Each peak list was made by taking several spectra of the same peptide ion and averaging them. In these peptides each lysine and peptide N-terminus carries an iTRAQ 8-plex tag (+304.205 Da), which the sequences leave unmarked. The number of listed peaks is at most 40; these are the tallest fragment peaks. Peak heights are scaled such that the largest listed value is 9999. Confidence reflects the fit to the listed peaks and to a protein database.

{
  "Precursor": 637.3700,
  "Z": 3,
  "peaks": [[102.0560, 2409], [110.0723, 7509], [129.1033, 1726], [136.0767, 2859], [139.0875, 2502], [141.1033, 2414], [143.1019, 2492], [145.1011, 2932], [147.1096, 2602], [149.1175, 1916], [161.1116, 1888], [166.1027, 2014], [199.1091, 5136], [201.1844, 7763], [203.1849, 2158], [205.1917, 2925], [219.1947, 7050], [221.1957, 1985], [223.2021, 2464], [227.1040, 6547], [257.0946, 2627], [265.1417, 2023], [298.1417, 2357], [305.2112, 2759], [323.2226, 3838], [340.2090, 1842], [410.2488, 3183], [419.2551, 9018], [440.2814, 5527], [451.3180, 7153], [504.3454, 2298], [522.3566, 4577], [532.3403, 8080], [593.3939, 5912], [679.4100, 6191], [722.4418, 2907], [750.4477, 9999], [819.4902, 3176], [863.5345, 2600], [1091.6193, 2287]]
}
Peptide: NIFAIGGNPEAAK
ID confidence: 0.99
Alternatives: nothing close
Mods: only the fixed ones
Monoisotopic mass: 1909.0883 Da
Bonds covered: 10 of 12
From protein: Galactose/methyl galactoside import permease protein MglC (mglC, P23200)
Species: Escherichia coli
Order not fixed by the main ion series: G6-N8
Labelled peaks:
102.06 imm(E)
199.11 int PE-CO
227.10 int PE
298.14 int PEA
305.21 cleaved tag
410.25 y5(2+)
419.26 b1
451.32 y1
504.35 a2
522.36 y2
532.34 b2
593.39 y3
679.41 b3
722.44 y4
750.45 b4
819.49 y5
863.53 b5
1091.62 b8

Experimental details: Taxonomy: Escherichia coli. Fragmentation technique: HCD.